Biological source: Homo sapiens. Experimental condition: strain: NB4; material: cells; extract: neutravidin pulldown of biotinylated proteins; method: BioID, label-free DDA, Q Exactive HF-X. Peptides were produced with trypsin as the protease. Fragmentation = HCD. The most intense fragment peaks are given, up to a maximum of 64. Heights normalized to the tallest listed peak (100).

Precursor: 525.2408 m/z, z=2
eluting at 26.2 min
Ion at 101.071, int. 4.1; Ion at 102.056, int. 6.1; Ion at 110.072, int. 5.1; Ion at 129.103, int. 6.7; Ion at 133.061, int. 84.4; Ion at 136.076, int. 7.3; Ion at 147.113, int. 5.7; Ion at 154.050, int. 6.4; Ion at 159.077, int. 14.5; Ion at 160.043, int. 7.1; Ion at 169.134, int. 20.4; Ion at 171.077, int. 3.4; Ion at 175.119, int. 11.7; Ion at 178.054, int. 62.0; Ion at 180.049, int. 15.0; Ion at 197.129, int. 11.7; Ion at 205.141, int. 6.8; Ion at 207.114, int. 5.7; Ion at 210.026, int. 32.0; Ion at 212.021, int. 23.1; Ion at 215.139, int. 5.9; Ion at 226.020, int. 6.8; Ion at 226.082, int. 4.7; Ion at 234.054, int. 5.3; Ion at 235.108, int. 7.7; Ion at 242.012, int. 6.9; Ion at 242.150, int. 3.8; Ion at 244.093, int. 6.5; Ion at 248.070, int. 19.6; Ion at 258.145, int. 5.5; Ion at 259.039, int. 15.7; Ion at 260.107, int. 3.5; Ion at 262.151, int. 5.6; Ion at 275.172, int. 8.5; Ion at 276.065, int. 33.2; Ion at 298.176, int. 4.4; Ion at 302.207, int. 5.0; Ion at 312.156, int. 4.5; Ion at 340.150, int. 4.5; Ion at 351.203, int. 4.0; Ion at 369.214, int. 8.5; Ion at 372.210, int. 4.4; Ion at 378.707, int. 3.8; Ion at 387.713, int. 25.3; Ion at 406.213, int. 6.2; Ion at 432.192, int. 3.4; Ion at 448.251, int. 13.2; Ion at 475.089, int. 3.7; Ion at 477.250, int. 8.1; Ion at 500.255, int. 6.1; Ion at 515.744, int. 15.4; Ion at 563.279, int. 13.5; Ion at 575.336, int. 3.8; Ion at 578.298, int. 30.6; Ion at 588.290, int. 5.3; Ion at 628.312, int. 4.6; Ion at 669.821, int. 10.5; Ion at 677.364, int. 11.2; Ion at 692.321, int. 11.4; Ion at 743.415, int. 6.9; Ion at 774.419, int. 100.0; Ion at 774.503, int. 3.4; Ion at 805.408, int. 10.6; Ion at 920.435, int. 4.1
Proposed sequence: DC(+57.02)PVTAMQK
Posterior probability: 99%
Other candidates: none
Modified residues: carbamidomethylation on C2
Monoisotopic mass: 1048.4682 Da
Mass error: -1.1 ppm
Cleavages seen: 7 of 8
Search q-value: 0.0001
Protein's organism: Homo sapiens
Measured neutral mass: 1048.467 Da
Fragment matches:
imm(Q) 101.071
y1-H2O 129.103
y1 147.113
a2 248.070
y2-NH3 258.145
y2 275.172
b2 276.065
internal-PVT 298.176
internal-PVTA 369.214
y7-H2O^2+ 378.707
y7^2+ 387.713
y3 406.213
internal-TAMQ 432.192
y4 477.250
internal-PVTAM 500.255
y5 578.298
internal-PVTAMQ 628.312
y6 677.364
y7 774.419